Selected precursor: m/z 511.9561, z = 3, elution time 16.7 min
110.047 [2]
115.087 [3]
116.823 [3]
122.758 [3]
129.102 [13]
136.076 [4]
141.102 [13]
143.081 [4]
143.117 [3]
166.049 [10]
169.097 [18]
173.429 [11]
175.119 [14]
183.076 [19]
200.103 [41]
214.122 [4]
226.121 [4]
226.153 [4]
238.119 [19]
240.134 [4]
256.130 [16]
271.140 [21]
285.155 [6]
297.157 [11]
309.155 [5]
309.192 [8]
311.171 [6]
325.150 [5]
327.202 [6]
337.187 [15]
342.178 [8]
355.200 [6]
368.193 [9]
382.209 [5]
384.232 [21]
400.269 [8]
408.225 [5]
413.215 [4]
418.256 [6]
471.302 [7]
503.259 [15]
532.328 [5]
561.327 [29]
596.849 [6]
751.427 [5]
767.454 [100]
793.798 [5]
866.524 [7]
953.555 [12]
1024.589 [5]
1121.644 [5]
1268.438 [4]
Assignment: AQAAAPASVPAQAPKR, almost certain
Error: +2.7 ppm
Share of listed intensity explained: 74%
From protein: Large ribosomal subunit protein eL29 (RPL29, P47914)
Residues: 135-150
Order taken from the database: A1-Q2, P10-Q12, P14-K15
What each peak is:
- y1, 175.119
- y3, 400.269
- y4, 471.302
- y7, 767.454
- y7^2, 384.232
- y8, 866.524
- y9, 953.555
- y10, 1024.589
- y11, 1121.644
- y11^2, 561.327
- y12^2, 596.849
- b2, 200.103
- b3, 271.140
- b4, 342.178
- b5, 413.215
- b2-17, 183.076
- b4-17, 325.150
- int. AA-28, 115.087
- int. AP-28, 141.102
- int. AA, 143.081
- int. AP, 169.097
- int. PK, 226.153
- int. PAS-18, 238.119
- int. AAP, 240.134
- int. PAS, 256.130
- int. PAQ, 297.157
- int. AAAP, 311.171
- int. PASV, 355.200
- int. PAQA, 368.193

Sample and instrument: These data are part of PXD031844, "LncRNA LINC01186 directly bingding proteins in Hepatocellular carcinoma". In terms of species, the sample is from Homo sapiens. Recorded for this sample: strain: HepG2; material: cell lysate; extract: RNA pulldown, in-gel tryptic digest. Digested with trypsin. Instrument used: Orbitrap Fusion. Fragmentation used: HCD.